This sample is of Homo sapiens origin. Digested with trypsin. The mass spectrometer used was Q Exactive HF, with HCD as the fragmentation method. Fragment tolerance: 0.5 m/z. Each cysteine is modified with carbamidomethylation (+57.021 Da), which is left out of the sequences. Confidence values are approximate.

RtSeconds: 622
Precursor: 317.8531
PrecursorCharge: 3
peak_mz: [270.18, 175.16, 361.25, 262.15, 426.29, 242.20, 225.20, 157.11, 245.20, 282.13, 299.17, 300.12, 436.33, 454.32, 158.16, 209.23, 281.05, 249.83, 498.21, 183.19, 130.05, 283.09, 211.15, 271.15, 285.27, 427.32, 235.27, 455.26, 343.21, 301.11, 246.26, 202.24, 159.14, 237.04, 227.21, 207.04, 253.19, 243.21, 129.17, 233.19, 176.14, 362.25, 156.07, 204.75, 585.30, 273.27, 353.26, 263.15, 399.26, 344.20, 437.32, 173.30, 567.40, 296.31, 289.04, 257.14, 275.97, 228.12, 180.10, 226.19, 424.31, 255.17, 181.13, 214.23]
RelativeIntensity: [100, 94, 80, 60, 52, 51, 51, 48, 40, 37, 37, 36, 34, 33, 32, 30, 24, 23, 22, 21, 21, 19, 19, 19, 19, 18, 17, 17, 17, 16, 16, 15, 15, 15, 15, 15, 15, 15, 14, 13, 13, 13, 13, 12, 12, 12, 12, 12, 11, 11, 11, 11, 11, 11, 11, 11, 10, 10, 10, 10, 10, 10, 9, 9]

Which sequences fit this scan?
RLPSHVSR
Reliability: almost certain, 99%

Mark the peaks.
- 129.17: a1
- 157.11: y1-H2O
- 175.16: y1
- 242.20: a2
- 249.83: y4++
- 253.19: b2-NH3
- 262.15: y2
- 270.18: b2
- 296.31: b5++
- 343.21: y3-H2O
- 361.25: y3
- 362.25: y3 M+1
- 454.32: b4
- 498.21: y4
- 585.30: y5

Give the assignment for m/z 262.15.
The ion at m/z 262.15 is y2, corresponding to the last 2 residues (SR), charge 1+.